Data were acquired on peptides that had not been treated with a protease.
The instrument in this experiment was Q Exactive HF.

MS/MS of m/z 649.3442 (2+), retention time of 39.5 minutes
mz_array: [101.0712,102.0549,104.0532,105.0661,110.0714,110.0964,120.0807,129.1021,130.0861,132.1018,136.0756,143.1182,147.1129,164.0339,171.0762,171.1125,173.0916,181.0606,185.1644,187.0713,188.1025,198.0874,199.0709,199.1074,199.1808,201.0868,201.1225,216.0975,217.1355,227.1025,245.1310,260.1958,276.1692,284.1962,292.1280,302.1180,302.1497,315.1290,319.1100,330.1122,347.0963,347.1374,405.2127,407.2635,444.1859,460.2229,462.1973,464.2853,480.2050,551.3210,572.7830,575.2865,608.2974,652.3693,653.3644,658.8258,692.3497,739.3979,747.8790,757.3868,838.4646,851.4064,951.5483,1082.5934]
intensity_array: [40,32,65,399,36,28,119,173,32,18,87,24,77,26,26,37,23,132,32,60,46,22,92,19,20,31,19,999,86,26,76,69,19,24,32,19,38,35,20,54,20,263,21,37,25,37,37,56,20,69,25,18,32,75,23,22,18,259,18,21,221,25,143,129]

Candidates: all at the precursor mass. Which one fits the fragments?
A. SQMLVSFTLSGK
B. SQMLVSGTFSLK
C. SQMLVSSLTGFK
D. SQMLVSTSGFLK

Select D (SQMLVSTSGFLK). The b and y ion matches total 9 for A, 10 for B, 9 for C and 13 for D.

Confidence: 99%
Fragment annotation: b(2) (216.10), b(3) (347.14), y(7) (739.40), y(8) (838.46), y(1)-H2O (129.10), y(9) (951.55), y(10) (1082.59), Imm-F (120.08), b(2)-NH3 (199.07), internal ML-CO (217.14), y(1) (147.11), internal ML (245.13), y(6) (652.37), y(2) (260.20), y(5) (551.32), Imm-M (104.05), y(4) (464.29), b(3)-NH3 (330.11), a(2) (188.10), Imm-Q (101.07), b(4) (460.22), y(3) (407.26), y(1)-NH3 (130.09), internal SGF (292.13), b(2)-H2O (198.09), internal SGFL (405.21)